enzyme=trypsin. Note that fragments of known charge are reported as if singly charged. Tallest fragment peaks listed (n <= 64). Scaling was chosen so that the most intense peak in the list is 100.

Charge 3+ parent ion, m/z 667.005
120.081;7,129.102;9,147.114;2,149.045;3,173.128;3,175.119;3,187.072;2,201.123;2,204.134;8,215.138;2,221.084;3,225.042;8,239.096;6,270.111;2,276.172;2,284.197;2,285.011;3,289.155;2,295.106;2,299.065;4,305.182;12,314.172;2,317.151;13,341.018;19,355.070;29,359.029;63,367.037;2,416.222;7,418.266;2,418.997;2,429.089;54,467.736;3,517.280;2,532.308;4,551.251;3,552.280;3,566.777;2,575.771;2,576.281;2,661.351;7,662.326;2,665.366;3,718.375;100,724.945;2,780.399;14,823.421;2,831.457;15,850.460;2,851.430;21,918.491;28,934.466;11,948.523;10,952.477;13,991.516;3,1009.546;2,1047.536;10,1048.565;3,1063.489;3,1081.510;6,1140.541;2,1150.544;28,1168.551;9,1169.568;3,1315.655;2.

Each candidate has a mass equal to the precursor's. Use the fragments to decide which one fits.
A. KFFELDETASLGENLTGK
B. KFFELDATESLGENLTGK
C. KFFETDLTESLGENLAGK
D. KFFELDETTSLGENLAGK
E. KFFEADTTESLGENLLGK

B fits best. How many b and y ions does each candidate match? 15 for A, 18 for B, 4 for C, 6 for D and 4 for E.

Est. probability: 0.99
Ions assigned:
* 120.081 = immonium F
* 129.102 = y1-H2O
* 147.114 = y1
* 187.072 = int. DA
* 201.123 = y4-NH3(2+)
* 204.134 = y2
* 215.138 = int. LT
* 276.172 = b2
* 305.182 = y3
* 418.266 = y4
* 467.736 = b8-H2O(2+)
* 532.308 = y5
* 552.280 = b4
* 575.771 = b10-H2O(2+)
* 661.351 = y6
* 665.366 = b5
* 718.375 = y7
* 780.399 = b6
* 831.457 = y8
* 851.430 = b7
* 918.491 = y9
* 934.466 = b8-H2O
* 952.477 = b8
* 1047.536 = y10
* 1081.510 = b9
* 1150.544 = b10-H2O
* 1168.551 = b10